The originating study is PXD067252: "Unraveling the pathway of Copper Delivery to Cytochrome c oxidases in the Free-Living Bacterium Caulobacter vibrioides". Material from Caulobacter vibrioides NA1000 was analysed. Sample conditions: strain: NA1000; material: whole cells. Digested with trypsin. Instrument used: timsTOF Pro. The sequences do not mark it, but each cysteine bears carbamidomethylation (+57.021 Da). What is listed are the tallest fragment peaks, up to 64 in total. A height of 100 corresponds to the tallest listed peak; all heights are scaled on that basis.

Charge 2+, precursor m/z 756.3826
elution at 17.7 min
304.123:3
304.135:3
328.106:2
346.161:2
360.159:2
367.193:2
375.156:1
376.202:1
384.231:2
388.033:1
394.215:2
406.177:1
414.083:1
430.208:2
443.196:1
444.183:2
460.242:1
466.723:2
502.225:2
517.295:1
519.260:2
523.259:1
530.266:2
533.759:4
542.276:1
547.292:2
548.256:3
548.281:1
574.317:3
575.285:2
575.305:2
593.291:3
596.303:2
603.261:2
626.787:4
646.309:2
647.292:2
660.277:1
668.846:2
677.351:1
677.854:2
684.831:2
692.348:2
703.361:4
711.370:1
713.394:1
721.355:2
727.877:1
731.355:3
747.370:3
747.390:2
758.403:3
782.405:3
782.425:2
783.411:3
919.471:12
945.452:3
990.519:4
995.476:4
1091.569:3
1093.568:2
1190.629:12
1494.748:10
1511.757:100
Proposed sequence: GTYVTAHAHGAEGIK (0.99)
Modified residues: none
Elemental formula: C66H102N20O21
Calculated mass: 1510.7528 Da
Mass error: -1.4 ppm
Share of listed intensity explained: 65%
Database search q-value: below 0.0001
Protein: Metallo-dependent hydrolase (CCNA_03225, A0A0H3CCS1)
Location: 248-262
Precursor neutral mass: 1510.751 Da
Matched peaks: 304.135 = b3-H2O | 346.161 = HAH internal | 460.242 = y9^2 | 517.295 = y5 | 533.759 = b11^2 | 574.317 = y6 | 575.285 = b6-H2O | 593.291 = b6 | 626.787 = b13^2 | 668.846 = y13-NH3^2 | 677.351 = y13^2 | 677.854 = y13^2 13C | 711.370 = y7 | 727.877 = y14^2 | 747.370 = precursor-H2O^2 | 782.425 = y8 | 919.471 = y9 | 990.519 = y10 | 995.476 = b10 | 1091.569 = y11 | 1190.629 = y12 | 1511.757 = precursor